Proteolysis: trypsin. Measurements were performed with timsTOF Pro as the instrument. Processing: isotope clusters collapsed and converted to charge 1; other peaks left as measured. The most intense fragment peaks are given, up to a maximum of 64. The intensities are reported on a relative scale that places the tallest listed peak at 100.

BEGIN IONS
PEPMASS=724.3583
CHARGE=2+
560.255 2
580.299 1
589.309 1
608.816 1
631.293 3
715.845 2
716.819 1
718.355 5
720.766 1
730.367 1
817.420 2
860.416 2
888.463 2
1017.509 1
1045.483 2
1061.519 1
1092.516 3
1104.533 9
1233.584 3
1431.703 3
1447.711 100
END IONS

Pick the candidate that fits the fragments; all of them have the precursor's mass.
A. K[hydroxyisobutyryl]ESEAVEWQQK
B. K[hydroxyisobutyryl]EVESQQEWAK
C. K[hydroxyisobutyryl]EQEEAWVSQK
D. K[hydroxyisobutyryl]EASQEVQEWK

A, that is, K[hydroxyisobutyryl]ESEAVEWQQK. For the b and y ions, the match counts are 11 for A, 2 for B, 2 for C and 2 for D.

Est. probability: 90%
Peaks accounted for: 589.309: y4; 718.355: y5; 817.420: y6; 888.463: y7; 1017.509: y8; 1104.533: y9; 1233.584: y10; 560.255: b4; 631.293: b5; 730.367: b6; 1045.483: b8; 715.845: parent-NH3 2+; 1447.711: parent